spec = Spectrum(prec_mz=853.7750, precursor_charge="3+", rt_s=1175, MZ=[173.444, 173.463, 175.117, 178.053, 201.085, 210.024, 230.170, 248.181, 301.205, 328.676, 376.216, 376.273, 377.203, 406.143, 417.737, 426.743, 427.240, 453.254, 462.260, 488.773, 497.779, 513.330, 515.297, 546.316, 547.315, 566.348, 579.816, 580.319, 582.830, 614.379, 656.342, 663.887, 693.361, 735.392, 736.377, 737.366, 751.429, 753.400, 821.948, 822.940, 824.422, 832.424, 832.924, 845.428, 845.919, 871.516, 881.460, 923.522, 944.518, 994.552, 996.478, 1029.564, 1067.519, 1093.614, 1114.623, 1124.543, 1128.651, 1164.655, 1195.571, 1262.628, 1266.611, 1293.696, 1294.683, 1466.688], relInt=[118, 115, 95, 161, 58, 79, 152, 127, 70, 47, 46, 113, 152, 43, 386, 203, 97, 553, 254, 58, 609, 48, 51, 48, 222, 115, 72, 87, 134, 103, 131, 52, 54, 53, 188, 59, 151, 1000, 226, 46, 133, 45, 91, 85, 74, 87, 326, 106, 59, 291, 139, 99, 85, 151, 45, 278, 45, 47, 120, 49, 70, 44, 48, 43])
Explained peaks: 175.117 y(1), 201.085 int. AE, 230.170 cleaved tag, 301.205 b(1), 328.676 y(5)++, 377.203 y(6)++, 566.348 b(4), 656.342 y(5), 736.377 y(6)-NH3, 751.429 b(6), 753.400 y(6), 824.422 y(7), 845.428 y(18)-H2O++, 845.919 y(18)-NH3++, 881.460 y(8), 923.522 b(8), 994.552 b(9), 996.478 y(9), 1067.519 y(10), 1093.614 b(10), 1124.543 y(11), 1164.655 b(11), 1195.571 y(12), 1266.611 y(13), 1293.696 b(12), 1466.688 y(15)
Plausible peptides: {"(+229.16)-APPAGQTAAVAEAAGADGAPPQQQR": "high, 99%"}
Modifications: a TMT 6/10/11-plex tag on the N-terminus
Elemental formula: C105[13C]4H176N33[15N]O37
Calculated mass: 2558.3040 Da

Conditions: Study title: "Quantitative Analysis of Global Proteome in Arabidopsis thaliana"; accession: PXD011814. The sample originates from Arabidopsis thaliana. Quantitative proteomics of Arabidopsis thaliana seedlings comparing the gr1 mutant with wild type. Samples were TMT 6-plex labelled, pooled and fractionated by high pH reverse-phase HPLC, so each run is one fraction of the mixed sample. Sample details: material: seedling. Protein digestion was performed with trypsin. The peptide ions were fragmented by HCD; the mass spectrometer was Q Exactive.